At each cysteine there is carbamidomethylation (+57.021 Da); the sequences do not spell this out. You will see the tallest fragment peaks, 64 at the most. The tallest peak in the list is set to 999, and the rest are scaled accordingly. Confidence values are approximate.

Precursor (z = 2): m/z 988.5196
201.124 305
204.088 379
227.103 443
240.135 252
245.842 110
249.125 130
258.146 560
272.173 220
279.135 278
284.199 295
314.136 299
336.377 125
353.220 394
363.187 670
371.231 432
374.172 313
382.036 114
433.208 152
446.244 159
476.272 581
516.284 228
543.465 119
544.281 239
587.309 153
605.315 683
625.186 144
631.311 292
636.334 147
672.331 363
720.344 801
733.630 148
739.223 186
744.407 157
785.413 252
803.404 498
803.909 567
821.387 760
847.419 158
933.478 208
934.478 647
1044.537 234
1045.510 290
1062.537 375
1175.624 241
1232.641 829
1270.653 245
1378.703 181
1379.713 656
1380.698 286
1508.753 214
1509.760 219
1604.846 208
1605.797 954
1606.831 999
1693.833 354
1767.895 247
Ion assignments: {"y14": 1605.797, "y11": 1232.641, "y6": 720.344, "y7": 821.387, "y5": 605.315, "y3": 363.187, "y12": 1379.713, "y8": 934.478, "y4": 476.272, "y14 2+ 13C": 803.909, "y2-H2O": 258.146, "y14 2+": 803.404, "internal PE": 227.103, "b4": 371.231, "b4-H2O": 353.220, "y9": 1062.537, "internal PEF": 374.172, "internal IS": 201.124, "internal SPE": 314.136, "b3": 284.199, "y9-NH3": 1045.510, "y10": 1175.624, "internal PEFGL": 544.281, "y9-H2O": 1044.537, "y13 13C": 1509.760, "y13": 1508.753, "internal FGLQ": 446.244, "b7": 744.407, "y5-H2O": 587.309}
Possible identities:
1) LGISPEFGLQITN[Deamidated]EISEK [almost certain]
Formula: C88H142N20O31 | Theoretical neutral mass: 1975.0150 Da | Bonds covered: 13 of 17 | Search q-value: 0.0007 | Order not fixed by the main ion series: L1-I3, S16-K18

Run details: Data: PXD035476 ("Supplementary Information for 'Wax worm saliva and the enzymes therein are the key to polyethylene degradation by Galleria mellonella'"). Origin (species): Galleria mellonella. The study asks whether wax worm (Galleria mellonella larva) saliva and its enzymes oxidize and depolymerize polyethylene. Saliva proteins were profiled by shotgun proteomics, and fractions from size exclusion and ion exchange chromatography were analysed to narrow down candidate oxidases. For digestion, trypsin was used. What were the spectra measured on? Q Exactive HF.